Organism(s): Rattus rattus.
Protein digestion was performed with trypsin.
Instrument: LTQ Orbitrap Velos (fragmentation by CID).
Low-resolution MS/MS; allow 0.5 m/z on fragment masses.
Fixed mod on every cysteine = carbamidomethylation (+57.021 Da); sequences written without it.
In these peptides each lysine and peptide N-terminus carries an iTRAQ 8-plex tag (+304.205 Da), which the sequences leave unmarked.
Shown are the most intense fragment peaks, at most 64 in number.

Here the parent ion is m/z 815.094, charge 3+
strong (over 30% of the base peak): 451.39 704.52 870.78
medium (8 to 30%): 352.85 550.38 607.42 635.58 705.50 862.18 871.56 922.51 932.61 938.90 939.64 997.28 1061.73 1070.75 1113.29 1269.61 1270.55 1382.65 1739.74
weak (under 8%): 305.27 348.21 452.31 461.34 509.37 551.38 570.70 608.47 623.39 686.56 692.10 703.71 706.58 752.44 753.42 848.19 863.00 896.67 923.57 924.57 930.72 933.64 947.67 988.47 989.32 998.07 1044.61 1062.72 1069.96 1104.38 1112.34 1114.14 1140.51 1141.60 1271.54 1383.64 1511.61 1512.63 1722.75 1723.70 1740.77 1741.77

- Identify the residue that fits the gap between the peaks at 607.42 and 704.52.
  The gap is 97.10, which matches proline (P), residue mass 97.05.

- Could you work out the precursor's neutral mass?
  Take the m/z, subtract 1.00728, multiply what remains by 3, and you get 2442.260 Da.

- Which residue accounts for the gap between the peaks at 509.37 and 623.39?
  The gap comes to 114.02. The residue that fits is asparagine (N), residue mass 114.04.

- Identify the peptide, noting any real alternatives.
  1. GFNEGLW[Dioxidation]EIENNPGVK: 90%

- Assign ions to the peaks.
  y4 at 704.52, b12++ at 870.78, y1 at 451.39, y4 13C at 705.50, b6 at 922.51, b8 at 1269.61, y7 at 1061.73, b9 at 1382.65, b15++ at 997.28, y2 at 550.38, b14-H2O++ or b14-NH3++ at 938.90, y6 at 932.61, y4++ at 352.85, y3 at 607.42, b8++ at 635.58, b8 13C at 1270.55, b12 at 1739.74, y4-H2O at 686.56, b7 at 1140.51, b4 at 752.44, b9 13C at 1383.64, b6 13C at 923.57, b12 13C at 1740.77, b7 13C at 1141.60, b2 at 509.37, y7-NH3 at 1044.61, y7 13C at 1062.72, b10 at 1511.61, b3 at 623.39, b9++ at 692.10, y6 13C at 933.64, y1 13C at 452.31, b14++ at 947.67, y2 13C at 551.38, b4 13C at 753.42, y3 13C at 608.47, b10 13C at 1512.63